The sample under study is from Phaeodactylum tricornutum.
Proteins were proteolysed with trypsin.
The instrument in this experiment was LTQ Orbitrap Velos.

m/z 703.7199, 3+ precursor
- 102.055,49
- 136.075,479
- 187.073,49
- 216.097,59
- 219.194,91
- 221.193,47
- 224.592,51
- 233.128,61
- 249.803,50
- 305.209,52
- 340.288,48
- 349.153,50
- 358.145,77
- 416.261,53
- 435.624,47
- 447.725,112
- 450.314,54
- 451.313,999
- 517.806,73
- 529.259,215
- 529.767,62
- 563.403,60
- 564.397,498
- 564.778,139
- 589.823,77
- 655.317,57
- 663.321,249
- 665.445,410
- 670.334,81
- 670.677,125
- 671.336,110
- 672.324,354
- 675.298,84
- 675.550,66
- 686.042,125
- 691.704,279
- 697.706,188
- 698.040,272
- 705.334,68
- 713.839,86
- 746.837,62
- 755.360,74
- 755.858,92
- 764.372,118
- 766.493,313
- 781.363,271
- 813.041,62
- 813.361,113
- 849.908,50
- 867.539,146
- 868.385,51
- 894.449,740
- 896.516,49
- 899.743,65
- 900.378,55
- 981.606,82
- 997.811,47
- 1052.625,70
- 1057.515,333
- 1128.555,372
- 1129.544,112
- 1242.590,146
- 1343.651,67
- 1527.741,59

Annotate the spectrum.
451.313  y1
894.449  b5
564.397  y2
136.075  imm(Y)
665.445  y3
1128.555  b7
1057.515  b6
766.493  y4
698.040  prec-NH3³⁺
781.363  b4
697.706  prec-H2O³⁺
1242.590  b8
867.539  y5
517.806  y7-H2O²⁺
1052.625  y7
1343.651  b9
216.097  NT internal
1527.741  b11-H2O
305.209  whole tag
102.055  imm(E)

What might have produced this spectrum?
(itraq8)-MTDEIYANTTTIK(itraq8) (almost certain, 99%)

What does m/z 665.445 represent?
m/z 665.445 is identified as y3, representing the last 3 residues (TIK), charge 1+.

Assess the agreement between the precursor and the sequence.
The expected m/z is 703.7168, making the error +4.4 ppm.

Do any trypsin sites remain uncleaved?
The peptide contains none.